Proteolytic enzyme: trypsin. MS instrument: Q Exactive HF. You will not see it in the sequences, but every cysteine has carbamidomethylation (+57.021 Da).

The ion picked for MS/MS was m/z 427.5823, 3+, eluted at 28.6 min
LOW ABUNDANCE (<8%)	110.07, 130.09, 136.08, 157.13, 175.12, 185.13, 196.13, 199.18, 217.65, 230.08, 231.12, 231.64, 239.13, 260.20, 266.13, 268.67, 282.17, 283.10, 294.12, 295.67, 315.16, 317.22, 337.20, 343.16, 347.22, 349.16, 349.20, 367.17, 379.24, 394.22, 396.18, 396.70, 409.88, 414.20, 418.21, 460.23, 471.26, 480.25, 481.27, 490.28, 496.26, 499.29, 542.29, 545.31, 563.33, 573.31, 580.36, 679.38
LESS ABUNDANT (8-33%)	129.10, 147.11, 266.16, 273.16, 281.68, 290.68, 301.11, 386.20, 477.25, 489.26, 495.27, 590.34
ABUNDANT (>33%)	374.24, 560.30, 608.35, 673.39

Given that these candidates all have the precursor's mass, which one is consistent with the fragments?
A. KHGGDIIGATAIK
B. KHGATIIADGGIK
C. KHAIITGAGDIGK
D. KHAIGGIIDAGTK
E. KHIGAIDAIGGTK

B. Looking at matched b and y ions, we get 3 for A, 12 for B, 6 for C, 3 for D and 3 for E.

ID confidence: 99%
Identified fragments:
110.07 → Imm-H
129.10 → y1-H2O
130.09 → y1-NH3
147.11 → y1
157.13 → internal IA-CO
185.13 → internal IA
230.08 → internal DGG
239.13 → b5-H2O 2+
260.20 → y2
266.13 → internal HGA
266.16 → b2
295.67 → b6-H2O 2+
301.11 → internal ADGG
317.22 → y3
337.20 → y7 2+
343.16 → internal DGGI
374.24 → y4
394.22 → b4
471.26 → y5-H2O
477.25 → b5-H2O
489.26 → y5
495.27 → b5
499.29 → y11-H2O 2+
542.29 → y6-H2O
560.30 → y6
580.36 → a6
590.34 → b6-H2O
608.35 → b6
673.39 → y7